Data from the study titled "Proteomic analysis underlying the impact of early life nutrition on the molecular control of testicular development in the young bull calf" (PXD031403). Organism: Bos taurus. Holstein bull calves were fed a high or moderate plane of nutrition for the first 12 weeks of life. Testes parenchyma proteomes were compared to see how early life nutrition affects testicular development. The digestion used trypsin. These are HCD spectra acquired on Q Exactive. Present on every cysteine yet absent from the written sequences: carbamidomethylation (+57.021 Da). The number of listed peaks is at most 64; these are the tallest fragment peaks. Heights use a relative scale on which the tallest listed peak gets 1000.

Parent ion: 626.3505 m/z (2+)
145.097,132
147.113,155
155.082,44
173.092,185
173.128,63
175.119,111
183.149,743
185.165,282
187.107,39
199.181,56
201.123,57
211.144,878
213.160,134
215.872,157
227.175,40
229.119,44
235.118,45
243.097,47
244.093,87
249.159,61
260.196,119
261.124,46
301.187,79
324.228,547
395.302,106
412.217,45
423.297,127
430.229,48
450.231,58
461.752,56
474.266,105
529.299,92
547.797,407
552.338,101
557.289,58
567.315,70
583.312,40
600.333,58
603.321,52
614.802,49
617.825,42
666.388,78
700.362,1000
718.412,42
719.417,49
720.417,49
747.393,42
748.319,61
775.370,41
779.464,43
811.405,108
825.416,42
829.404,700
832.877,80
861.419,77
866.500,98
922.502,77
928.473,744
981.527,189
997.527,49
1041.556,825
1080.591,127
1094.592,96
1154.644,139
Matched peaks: y(6) = 700.362, b(2) = 211.144, y(9) = 1041.556, y(8) = 928.473, a(2) = 183.149, y(7) = 829.404, b(3) = 324.228, int(LV-CO) = 185.165, y(10) = 1154.644, int(LV) = 213.160, b(4) = 423.297, y(1) = 175.119, a(4) = 395.302, y(4) = 474.266, b(5) = 552.338, int(VE-CO) = 201.123, int(LL-CO) = 199.181, int(VE) = 229.119, int(LL) = 227.175
Proposed peptide: PLLVEPEGIER
Confidence in the match: 0.99
Competing matches: nothing close
Modified residues: none
Chemical formula: C56H94N14O18
Monoisotopic mass: 1250.6871 Da
Bond coverage: 7 of 10
From protein: Pregnancy zone protein (LOC506828, F1MJK3)
Location: 917-927
Protein's organism: Bos taurus
Neutral mass: 1250.686 Da